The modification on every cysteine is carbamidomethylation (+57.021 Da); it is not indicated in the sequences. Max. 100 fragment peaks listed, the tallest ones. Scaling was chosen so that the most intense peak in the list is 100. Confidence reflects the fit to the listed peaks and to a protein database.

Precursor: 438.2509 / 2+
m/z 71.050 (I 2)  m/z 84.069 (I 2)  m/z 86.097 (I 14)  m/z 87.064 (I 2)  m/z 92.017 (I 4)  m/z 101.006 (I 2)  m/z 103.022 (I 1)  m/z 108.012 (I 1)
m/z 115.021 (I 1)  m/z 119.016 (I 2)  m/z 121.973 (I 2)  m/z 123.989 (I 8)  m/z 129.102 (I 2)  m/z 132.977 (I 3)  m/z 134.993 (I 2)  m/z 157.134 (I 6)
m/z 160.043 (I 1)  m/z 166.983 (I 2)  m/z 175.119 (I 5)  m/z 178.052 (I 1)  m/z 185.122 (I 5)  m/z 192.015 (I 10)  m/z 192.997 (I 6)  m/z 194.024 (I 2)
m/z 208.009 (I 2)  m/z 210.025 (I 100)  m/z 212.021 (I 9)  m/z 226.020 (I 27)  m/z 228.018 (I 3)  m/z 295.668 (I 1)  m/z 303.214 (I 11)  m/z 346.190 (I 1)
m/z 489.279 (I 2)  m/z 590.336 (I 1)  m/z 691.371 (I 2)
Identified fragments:
y1 +R 175.119
y2 +K 303.214
y4 +AD 489.279
y5++ +T 295.668
y6 +T 691.371
y6++ 346.190
a2 157.134
Imm-L/I 86.097
Candidate sequences:
1. IATTADKR - confident, 99%
Modifications: none
Formula: C36H66N12O13
Monoisotopic mass: 874.4872 Da
Error: +0.0 ppm
Share of listed intensity explained: 17%
Bonds covered: 5 of 7
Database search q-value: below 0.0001
Protein match: Oligopeptide transport system permease protein AmiC (amiC, P0A4M7)
Species: Streptococcus pneumoniae
Order not shown by the fragments: I1-A2, A5-D6

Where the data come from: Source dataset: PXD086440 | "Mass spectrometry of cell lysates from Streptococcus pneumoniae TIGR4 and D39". The study covers Streptococcus pneumoniae TIGR4 and Streptococcus pneumoniae D39. The proteins were cleaved with trypsin. The instrument was Q Exactive HF.